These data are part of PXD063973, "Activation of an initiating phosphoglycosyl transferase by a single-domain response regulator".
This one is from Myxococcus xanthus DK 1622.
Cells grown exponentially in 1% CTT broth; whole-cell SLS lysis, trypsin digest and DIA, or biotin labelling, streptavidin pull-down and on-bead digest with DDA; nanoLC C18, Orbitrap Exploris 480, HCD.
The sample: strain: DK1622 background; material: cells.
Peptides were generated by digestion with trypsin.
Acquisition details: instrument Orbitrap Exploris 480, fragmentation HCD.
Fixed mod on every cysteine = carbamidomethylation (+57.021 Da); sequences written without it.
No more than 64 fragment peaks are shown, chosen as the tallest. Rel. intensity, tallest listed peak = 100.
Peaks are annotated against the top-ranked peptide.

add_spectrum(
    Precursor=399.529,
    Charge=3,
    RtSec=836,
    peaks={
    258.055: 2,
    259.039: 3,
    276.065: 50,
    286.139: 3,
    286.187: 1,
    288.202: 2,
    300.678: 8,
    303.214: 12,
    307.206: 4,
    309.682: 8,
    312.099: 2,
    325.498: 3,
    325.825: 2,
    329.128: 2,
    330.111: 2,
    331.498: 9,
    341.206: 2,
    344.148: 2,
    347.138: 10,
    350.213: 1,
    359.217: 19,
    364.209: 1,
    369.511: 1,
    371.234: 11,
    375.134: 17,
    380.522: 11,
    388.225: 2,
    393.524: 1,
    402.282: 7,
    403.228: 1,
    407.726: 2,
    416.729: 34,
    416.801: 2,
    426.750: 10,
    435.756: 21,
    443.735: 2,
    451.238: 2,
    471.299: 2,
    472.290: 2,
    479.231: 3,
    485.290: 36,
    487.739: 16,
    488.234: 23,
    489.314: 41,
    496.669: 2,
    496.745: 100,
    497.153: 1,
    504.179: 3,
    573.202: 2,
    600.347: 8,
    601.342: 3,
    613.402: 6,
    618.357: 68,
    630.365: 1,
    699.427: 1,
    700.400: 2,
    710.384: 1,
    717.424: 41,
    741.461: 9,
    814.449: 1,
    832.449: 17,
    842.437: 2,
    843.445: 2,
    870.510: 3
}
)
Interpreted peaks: 303.214 (y2+ +KR), 402.282 (y3+ +V), 489.314 (y4+ +S), 618.357 (y5+ +E), 309.682 (y5++), 717.424 (y6+ +V), 359.217 (y6++), 832.449 (y7+ +D), 416.729 (y7++), 496.745 (y8++ +C), 331.498 (y8+++), 380.522 (y9+++ +F), 286.187 (y2-NH3+), 471.299 (y4-H2O+), 472.290 (y4-NH3+), 600.347 (y5-H2O+), 300.678 (y5-H2O++), 700.400 (y6-NH3+), 350.213 (y6-H2O++), 407.726 (y7-H2O++), 487.739 (y8-H2O++), 488.234 (y8-NH3++), 393.524 (parent-H2O+++), 276.065 (CD internal), 375.134 (CDV internal), 504.179 (CDVE internal)
Assignment: GFCDVESVKR
Probability: 99%
Elemental formula: C50H81N15O17S | Theoretical neutral mass: 1195.5656 Da | Intensity explained: 75% | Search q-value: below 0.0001 | Protein: Sarcosine oxidase, beta subunit family protein (MXAN_3963, Q1D5D0) | Residues: 24-33 | Observed mass: 1195.565 Da